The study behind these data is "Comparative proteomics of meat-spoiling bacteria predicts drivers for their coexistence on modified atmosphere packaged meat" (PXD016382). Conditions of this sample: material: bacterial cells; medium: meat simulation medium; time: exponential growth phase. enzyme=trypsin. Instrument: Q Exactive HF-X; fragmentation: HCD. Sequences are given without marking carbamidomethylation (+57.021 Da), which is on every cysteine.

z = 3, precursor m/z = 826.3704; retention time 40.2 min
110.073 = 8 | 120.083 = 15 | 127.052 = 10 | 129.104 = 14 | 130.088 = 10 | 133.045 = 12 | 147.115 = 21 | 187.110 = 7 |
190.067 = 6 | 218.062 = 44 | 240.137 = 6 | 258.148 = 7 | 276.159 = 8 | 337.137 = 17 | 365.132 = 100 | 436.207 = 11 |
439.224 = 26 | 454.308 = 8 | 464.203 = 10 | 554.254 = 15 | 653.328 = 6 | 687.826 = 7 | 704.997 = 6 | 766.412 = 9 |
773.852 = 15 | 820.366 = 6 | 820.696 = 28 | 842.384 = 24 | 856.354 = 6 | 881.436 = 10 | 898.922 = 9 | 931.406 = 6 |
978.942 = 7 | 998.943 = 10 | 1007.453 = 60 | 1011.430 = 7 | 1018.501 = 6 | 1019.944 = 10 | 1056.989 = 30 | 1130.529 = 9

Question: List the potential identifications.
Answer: {"CGFVGCIHGDNQNHDLVDYEK": "99%"}

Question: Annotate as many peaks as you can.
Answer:
  110.07 imm. H
  120.08 imm. F
  129.10 y1-H2O
  130.09 y1-NH3
  133.05 a1
  147.12 y1
  190.07 a2
  218.06 b2
  258.15 y2-H2O
  276.16 y2
  337.14 a3
  365.13 b3
  436.21 a4
  439.22 y3
  464.20 b4
  554.25 y4
  653.33 y5
  687.83 y11^2+
  705.00 y18^3+
  766.41 y6
  773.85 y13^2+
  820.37 precursor-H2O^3+
  820.70 precursor-NH3^3+
  842.38 y14^2+
  856.35 b15^2+
  881.44 y7
  898.92 y15^2+
  931.41 b8
  978.94 y16^2+
  998.94 y17-NH3^2+
  1007.45 y17^2+
  1011.43 b18-NH3^2+
  1018.50 y8
  1019.94 b18^2+
  1056.99 y18^2+
  1130.53 y19^2+